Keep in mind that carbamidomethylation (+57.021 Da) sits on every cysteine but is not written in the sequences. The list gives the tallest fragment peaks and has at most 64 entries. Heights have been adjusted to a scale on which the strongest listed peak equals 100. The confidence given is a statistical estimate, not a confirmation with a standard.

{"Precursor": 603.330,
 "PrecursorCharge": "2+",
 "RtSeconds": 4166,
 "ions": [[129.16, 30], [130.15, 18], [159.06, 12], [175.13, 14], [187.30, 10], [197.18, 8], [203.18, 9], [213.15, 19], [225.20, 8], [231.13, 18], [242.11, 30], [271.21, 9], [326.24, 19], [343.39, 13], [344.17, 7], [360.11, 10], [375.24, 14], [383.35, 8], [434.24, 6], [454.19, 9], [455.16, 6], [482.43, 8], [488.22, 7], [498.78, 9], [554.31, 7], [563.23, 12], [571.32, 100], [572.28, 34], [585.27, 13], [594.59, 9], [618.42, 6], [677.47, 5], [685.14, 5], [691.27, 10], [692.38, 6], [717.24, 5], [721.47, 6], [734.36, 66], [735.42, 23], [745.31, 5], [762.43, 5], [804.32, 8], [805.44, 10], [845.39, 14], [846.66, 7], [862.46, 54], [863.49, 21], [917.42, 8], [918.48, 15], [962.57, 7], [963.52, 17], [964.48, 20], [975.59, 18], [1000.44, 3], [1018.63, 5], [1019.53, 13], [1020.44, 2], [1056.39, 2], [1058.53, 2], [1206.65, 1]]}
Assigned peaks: 175.13 [y1]; 375.24 [y3]; 571.32 [y5]; 734.36 [y6]; 862.46 [y7]; 975.59 [y8]; 488.22 [y8^2]; 231.13 [b2]; 344.17 [b3]; 918.48 [b8]; 271.21 [y2-17]; 554.31 [y5-17]; 845.39 [y7-17]; 1058.53 [y9-18]; 213.15 [b2-18]; 326.24 [b3-18]; 454.19 [b4-18]; 618.42 [b5-17]; 203.18 [a2]; 594.59 [p-18^2]; 572.28 [y5 iso1]; 735.42 [y6 iso1]; 863.49 [y7 iso1]
ID: ETIQYPVSLR
Confidence: 99%
Elemental formula: C54H88N14O17 | From protein: Integrin beta-4 isoform X1 (itgb4, A0AC58G6C8) | Location: 815-824 | Measured neutral mass: 1204.645 Da

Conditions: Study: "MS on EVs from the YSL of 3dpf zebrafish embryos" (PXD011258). The sample was prepared from Danio rerio. Recorded for this sample: material: extracellular vesicles. Digestion enzyme: trypsin. Acquired on LTQ Orbitrap with HCD. Fragments were measured at unit resolution, so match them within 0.5 m/z.